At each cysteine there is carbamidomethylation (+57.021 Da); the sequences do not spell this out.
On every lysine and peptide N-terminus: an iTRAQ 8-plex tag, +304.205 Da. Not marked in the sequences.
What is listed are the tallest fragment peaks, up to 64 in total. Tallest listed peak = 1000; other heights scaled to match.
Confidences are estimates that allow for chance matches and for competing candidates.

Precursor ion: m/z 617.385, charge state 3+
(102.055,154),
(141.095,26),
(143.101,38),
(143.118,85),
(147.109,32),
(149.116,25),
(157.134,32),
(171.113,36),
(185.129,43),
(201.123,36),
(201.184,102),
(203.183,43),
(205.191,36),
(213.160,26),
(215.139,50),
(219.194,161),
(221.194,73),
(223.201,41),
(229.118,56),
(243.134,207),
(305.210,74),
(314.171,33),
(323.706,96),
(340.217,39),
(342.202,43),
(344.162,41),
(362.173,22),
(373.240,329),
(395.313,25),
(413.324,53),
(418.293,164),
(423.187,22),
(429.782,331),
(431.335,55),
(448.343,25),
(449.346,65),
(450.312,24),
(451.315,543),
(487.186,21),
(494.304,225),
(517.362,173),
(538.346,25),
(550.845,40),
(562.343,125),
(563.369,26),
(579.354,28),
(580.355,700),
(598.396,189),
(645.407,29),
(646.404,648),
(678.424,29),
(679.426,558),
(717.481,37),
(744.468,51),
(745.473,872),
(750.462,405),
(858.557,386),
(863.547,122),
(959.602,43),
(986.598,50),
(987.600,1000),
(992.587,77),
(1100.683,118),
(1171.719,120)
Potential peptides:
#1 LVEVLELAVEK, 99%
Molecular formula: C71[13C]14H148N18[15N]2O24
Theoretical neutral mass: 1849.1386 Da
Share of listed intensity explained: 75%
Backbone bonds with an ion: 10 of 10
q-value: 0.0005
Source protein: Small ribosomal subunit protein mS29 (PTTT1_LOCUS7219, A0A8J9WZL6)
Position in protein: 438-448
Order not fixed by the main ion series: none
Fragment annotation: imm E at 102.055, internal AV-28 at 143.118, internal LA-28 at 157.134, internal AV at 171.113, internal LA at 185.129, internal VE-28 at 201.123, internal VL at 213.160, internal LE-28 at 215.139, internal VE at 229.118, internal LE at 243.134, tag ion at 305.210, internal ELA at 314.171, y3(2+) at 340.217, internal EVL at 342.202, b1 at 418.293, y1 at 451.315, b2 at 517.362, y2-18 at 562.343, y2 at 580.355, b3 at 646.404, y3 at 679.426, a4 at 717.481, b4 at 745.473, y4 at 750.462, b5 at 858.557, y5 at 863.547, a6 at 959.602, b6 at 987.600, y6 at 992.587, b7 at 1100.683, b8 at 1171.719

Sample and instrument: The sample under study is from Phaeodactylum tricornutum. Experimental condition: material: cells. Enzyme: trypsin. Measurements were performed with LTQ Orbitrap Velos as the instrument.